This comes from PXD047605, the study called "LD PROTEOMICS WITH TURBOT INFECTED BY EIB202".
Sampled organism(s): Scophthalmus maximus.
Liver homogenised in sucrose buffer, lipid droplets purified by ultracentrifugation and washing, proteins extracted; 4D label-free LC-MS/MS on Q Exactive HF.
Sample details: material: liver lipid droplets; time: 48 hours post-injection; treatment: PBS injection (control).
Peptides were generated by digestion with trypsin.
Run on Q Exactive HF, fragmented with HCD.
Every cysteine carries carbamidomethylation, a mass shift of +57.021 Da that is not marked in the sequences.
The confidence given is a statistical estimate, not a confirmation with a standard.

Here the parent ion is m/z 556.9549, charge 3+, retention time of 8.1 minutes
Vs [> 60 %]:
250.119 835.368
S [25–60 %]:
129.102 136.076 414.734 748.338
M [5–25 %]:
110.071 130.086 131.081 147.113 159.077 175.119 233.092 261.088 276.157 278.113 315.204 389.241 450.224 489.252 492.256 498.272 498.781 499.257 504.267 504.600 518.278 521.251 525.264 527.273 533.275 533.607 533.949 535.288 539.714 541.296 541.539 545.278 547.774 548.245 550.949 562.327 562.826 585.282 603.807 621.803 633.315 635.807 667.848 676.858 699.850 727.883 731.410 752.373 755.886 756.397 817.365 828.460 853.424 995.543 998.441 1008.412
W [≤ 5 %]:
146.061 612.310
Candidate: ASGTNDKPGGPHYVLR, probability 0.90
Formula: C72H113N23O23
Calculated monoisotopic mass: 1667.8380 Da
Precursor error: +2.9 ppm
Order not fixed by the main ion series: G3-T4, N5-D6, P8-L15
Annotation: 175.119 is y1 +R | 995.543 is y9 | 498.272 is y9++ | 562.327 is y10++ +K | 676.858 is y12++ +ND | 755.886 is y14++ +GT | 504.267 is y14+++ | 533.275 is y15+++ +S | 159.077 is b2 +AS | 667.848 is y12-H2O++ | 131.081 is a2 | 550.949 is precursor-H2O+++ | 110.071 is immonium H | 136.076 is immonium Y | 504.600 is y14+++ M+1 | 533.607 is y15+++ M+1 | 562.826 is y10++ M+1